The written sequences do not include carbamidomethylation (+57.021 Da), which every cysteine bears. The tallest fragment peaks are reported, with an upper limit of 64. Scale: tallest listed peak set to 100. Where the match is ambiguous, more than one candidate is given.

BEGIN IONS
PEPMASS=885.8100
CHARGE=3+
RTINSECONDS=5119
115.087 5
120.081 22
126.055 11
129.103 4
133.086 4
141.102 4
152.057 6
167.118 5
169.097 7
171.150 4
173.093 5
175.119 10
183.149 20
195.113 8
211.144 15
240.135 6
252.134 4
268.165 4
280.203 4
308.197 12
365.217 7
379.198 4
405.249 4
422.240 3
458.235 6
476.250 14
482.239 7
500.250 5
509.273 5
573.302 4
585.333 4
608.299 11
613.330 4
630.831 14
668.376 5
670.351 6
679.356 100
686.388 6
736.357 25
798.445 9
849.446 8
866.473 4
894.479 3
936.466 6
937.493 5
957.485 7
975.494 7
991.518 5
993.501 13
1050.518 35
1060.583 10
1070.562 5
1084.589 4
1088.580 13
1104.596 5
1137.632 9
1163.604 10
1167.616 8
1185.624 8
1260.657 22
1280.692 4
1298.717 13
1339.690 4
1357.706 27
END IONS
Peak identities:
F immonium	120.081
PP-CO internal	167.118
y1	175.119
a2	183.149
PP internal	195.113
b2	211.144
PPG internal	252.134
PLG internal	268.165
a3	280.203
b3	308.197
PPLG internal	365.217
PPPS internal	379.198
b4	405.249
PPLGG internal	422.240
PPPPS internal	476.250
PPGFT internal	500.250
PPLGGS internal	509.273
y13-H2O^2+	573.302
y6	608.299
y14^2+	630.831
b7-H2O	668.376
y15-H2O^2+	670.351
y15^2+	679.356
b7	686.388
y8	736.357
y9	849.446
y10	936.466
y11-H2O	975.494
y11	993.501
y12	1050.518
b11	1084.589
y13	1163.604
b12-H2O	1167.616
b12	1185.624
y14	1260.657
b13-H2O	1280.692
b13	1298.717
y15-H2O	1339.690
y15	1357.706
Hits:
1) LPPPPPSPPGFTLPPLGGSLGAGTSTSR (prob. 0.99)
Formula: C121H191N31O36
Precursor error: +0.5 ppm
Intensity explained: 76%
Bond coverage: 16 of 27
Protein match: Mitochondrial import receptor subunit TOM40 homolog (TOMM40, O96008)
Taxon: Homo sapiens
Measured neutral mass: 2654.408 Da

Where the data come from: The biological source of the sample is Homo sapiens. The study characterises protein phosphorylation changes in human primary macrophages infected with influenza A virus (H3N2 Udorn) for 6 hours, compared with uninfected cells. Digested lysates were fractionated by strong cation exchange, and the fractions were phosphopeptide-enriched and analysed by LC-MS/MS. Recorded for this sample: material: primary macrophages; treatment: uninfected; time: 6 h; extract: phosphopeptide enrichment (iron affinity); method: Q Exactive positive DDA top10 HCD, 110 min gradient. Fragmentation: HCD.